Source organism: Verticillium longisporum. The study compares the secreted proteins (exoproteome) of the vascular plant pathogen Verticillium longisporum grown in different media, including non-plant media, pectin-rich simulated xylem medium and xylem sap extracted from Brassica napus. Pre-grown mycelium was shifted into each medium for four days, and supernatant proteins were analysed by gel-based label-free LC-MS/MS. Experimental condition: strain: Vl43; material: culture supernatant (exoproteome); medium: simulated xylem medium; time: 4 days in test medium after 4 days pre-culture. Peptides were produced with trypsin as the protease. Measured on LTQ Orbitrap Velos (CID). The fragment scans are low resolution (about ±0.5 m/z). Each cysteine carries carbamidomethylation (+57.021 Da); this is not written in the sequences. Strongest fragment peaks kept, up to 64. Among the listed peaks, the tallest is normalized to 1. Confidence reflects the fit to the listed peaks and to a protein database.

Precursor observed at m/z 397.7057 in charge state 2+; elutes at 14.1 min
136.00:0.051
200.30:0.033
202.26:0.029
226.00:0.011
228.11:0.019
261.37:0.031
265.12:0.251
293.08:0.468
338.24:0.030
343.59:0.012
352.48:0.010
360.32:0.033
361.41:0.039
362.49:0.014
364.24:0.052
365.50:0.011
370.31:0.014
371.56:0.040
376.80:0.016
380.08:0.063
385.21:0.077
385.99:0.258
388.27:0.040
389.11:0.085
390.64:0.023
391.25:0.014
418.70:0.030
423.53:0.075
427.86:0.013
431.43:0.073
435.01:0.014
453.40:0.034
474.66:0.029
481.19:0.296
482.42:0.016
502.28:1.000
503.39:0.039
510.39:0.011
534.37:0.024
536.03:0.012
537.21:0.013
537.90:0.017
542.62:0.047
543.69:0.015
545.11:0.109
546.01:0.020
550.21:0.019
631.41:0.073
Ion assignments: 261.37 y2, 360.32 y3, 431.43 y4, 502.28 y5, 293.08 b2, 364.24 b3, 534.37 b5, 265.12 a2, 389.11 p-H2O++, 503.39 y5 isotope
Leading candidate: YEAAVNK (confidence 99%)
Monoisotopic mass: 793.3970 Da; Precursor error: -0.2 ppm; Backbone bonds with an ion: 4 of 6; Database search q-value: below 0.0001